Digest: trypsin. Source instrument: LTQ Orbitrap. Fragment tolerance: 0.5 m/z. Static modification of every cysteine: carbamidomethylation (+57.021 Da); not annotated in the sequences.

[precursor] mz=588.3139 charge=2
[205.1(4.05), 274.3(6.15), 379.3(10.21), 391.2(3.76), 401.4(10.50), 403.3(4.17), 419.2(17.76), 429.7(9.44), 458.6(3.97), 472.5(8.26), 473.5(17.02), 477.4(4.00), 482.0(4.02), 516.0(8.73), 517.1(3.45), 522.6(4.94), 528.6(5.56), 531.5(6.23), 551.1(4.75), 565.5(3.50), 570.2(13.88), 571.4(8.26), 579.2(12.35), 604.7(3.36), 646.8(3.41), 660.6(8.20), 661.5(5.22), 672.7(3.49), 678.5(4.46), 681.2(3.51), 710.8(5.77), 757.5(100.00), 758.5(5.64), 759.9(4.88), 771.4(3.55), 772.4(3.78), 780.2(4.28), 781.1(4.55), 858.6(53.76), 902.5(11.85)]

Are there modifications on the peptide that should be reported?
None.

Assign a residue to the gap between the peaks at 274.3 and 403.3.
Taking the difference yields 129.0, in agreement with glutamate (E), residue mass 129.0.

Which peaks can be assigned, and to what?
mz,ion
274.3,y2
403.3,y3
757.5,y6
379.3,y6++
858.6,y7
429.7,y7++
205.1,b2
419.2,b4
902.5,b8
401.4,b4-H2O
579.2,p-H2O++
758.5,y6 iso1

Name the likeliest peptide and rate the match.
FGITPAWEVR
Match confidence: near certain

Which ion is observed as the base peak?
The signal at m/z 757.5 corresponds to y6, namely the last 6 residues (PAWEVR), charge 1+.

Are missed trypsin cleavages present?
Missed sites: 0.

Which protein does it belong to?
Probable aldo-keto reductase 3 (Os04g0339400, Q7XQ45), residues 101 to 110.

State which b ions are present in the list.
b2, b4 and b8.